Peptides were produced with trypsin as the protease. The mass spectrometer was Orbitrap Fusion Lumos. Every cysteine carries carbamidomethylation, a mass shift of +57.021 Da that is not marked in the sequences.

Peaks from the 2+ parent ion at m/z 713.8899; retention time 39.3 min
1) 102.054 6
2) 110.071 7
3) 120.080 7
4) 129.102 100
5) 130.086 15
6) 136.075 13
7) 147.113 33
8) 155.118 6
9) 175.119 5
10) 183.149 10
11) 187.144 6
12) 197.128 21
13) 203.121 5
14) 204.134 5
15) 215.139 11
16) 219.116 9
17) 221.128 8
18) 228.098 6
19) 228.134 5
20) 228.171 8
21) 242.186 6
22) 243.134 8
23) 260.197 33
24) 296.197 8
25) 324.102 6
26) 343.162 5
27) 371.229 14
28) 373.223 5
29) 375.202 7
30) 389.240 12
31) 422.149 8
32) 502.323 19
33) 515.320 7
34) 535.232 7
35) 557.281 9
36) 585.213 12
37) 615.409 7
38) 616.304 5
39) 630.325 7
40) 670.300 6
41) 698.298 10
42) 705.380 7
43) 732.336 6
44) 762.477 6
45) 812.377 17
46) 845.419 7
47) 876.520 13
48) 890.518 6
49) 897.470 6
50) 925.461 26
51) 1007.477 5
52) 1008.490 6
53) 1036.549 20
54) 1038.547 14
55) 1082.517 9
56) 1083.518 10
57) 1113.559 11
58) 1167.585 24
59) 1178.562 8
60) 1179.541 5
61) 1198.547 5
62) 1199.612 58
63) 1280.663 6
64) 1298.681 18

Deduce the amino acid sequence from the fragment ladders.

Converting the precursor at m/z 713.8899 (2+) to neutral mass gives 1425.765 Da.

Series: y; read from: C-terminus; start: water plus a proton (19.018):
y1 147.113: +128.095 = K
y2 260.197: +113.084 = L/I
y3 389.240: +129.043 = E
y4 502.323: +113.083 = L/I
y5 615.409: +113.086 = L/I
y6 762.477: +147.068 = F
y7 876.520: +114.043 = N
y8 1036.549: +160.029 = C(+57.02)
y9 1199.612: +163.063 = Y
y10 1298.681: +99.069 = V
The whole peptide (MH+) lies 128.09 above the last y ion, matching K

b ladder, read from the N-terminal end, beginning with a proton (1.007):
b2 228.171: +227.164 = perhaps K + V (order unknown)
b(n) 812.377: +584.206 = a gap, not read here
b(n) 925.461: +113.084 = L/I
b(n) 1038.547: +113.086 = L/I
b(n) 1167.585: +129.038 = E
b(n) 1280.663: +113.078 = L/I
(MH+ - H2O) less the final b ion: 128.10 = K

For the matched peptide, KVYCNFIIELK, the calculated mass is 1425.769 Da. The mass differences alone cannot distinguish L from I.

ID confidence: firm, 99%
Peak labels:
y1-H2O 129.102
y9 1199.612
y1 147.113
y2 260.197
b7 925.461
b9 1167.585
y8 1036.549
y4 502.323
y10 1298.681
b6 812.377
y1-NH3 130.086
y3-H2O 371.229
b8 1038.547
immonium Y 136.075
y7 876.520
y3 389.240
internal YCNF 585.213
internal IE-CO 215.139
internal CNF 422.149
b2 228.171
internal IE 243.134
immonium F 120.080
y5 615.409
internal NFI 375.202
internal CNFI 535.232
precursor-NH3++ 705.380
immonium E 102.054
b10 1280.663
internal YC 324.102
y2-H2O 242.186
y6 762.477
a7 897.470
b3-H2O 373.223